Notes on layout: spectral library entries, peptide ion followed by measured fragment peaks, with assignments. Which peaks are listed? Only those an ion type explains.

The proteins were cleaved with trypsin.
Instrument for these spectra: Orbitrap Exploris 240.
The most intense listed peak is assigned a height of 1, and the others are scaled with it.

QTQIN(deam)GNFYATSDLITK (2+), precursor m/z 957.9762
202.119; 0.10 a2
212.103; 0.22 b2-H2O
213.087; 0.10 b2-NH3
214.155; 0.13 QI-CO internal
230.113; 0.35 b2
230.150; 0.09 y2-H2O
242.150; 0.06 QI internal
248.160; 0.51 y2
287.099; 0.09 N(deam)GN internal
304.114; 0.07 TSD internal
316.151; 0.05 SDL internal
340.162; 0.49 b3-H2O
341.145; 0.56 b3-NH3
358.172; 0.41 b3
361.244; 0.16 y3
417.198; 0.08 TSDL internal
434.168; 0.10 N(deam)GNF internal
453.246; 0.15 b4-H2O
454.227; 0.16 b4-NH3
471.256; 0.08 b4
474.329; 0.28 y4
568.273; 0.17 b5-H2O
589.352; 0.11 y5
625.297; 0.03 b6-H2O
676.386; 0.27 y6
740.324; 0.03 b7-NH3
777.435; 0.38 y7
834.422; 0.05 y15-H2O++
834.913; 0.10 y15-NH3++
848.471; 0.48 y8
886.403; 0.06 b8-H2O
887.389; 0.15 b8-NH3
948.974; 0.18 precursor-H2O++
993.529; 0.03 y9-H2O
1011.536; 0.45 y9
1049.468; 0.06 b9-H2O
1120.510; 0.06 b10-H2O
1158.603; 0.25 y10
1272.647; 0.16 y11
1329.670; 0.30 y12
1423.611; 0.11 b13-H2O
1427.679; 0.15 y13-NH3
1444.696; 1.00 y13
1536.707; 0.06 b14-H2O
1557.781; 0.32 y14
1685.849; 0.04 y15
How sure: near certain

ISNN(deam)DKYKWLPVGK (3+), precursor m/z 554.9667
159.092; 0.08 imm(W)
169.134; 0.12 PV-CO internal
173.129; 0.19 a2
186.125; 0.10 y2-H2O
197.129; 0.12 PV internal
201.124; 0.17 b2
204.134; 0.37 y2
303.204; 0.08 y3
382.244; 0.07 y4-H2O
400.255; 1.00 y4
513.339; 0.20 y5
559.837; 0.09 y9++
617.351; 0.11 y10++
674.865; 0.11 y11++
699.422; 0.15 y6
731.890; 0.23 y12++
766.894; 0.09 y13-NH3++
775.402; 0.96 y13++
827.513; 0.15 y7
990.576; 0.12 y8
1150.557; 0.25 b9
How sure: very likely
Next best: ISN(deam)NDKYKWLPVGK (long shot)